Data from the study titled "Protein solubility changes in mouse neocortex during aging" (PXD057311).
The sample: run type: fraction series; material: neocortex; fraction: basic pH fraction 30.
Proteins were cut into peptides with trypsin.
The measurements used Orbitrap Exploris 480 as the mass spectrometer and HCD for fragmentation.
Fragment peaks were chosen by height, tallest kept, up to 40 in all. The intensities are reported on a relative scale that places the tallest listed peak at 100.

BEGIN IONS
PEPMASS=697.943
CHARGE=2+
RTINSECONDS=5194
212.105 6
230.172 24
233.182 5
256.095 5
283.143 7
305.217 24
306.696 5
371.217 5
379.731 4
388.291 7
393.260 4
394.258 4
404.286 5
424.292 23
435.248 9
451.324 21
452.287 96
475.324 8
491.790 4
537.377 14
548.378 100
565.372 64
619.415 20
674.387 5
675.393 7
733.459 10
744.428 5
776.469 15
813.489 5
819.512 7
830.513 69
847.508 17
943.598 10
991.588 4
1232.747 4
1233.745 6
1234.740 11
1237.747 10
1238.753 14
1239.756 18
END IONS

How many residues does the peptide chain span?
A total of 7 residues.

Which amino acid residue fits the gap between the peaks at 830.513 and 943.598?
Measured gap 113.085 versus residue mass 113.084: a match to leucine or isoleucine (L/I).

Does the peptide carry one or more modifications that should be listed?
The answer is yes: a TMTpro tag on the N-terminus and a TMTpro tag on K7.

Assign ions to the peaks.
- 451.324: y1+
- 548.378: y2+
- 619.415: y3+
- 733.459: y4+
- 830.513: y5+
- 943.598: y6+
- 452.287: b1+
- 565.372: b2+
- 776.469: b4+
- 847.508: b5+
- 813.489: y5-NH3+
- 424.292: a1+
- 537.377: a2+
- 819.512: a5+
- 212.105: internal-PN
- 283.143: internal-PNA
- 305.217: cleaved tag

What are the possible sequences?
#1 [TMTpro]-FLPNAPK[TMTpro] | firm, 99%

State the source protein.
ATP-dependent RNA helicase DDX1 (Ddx1, Q91VR5), residues 282 to 288.

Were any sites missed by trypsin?
Missed sites: 0.

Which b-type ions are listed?
b1, b2, b4 and b5.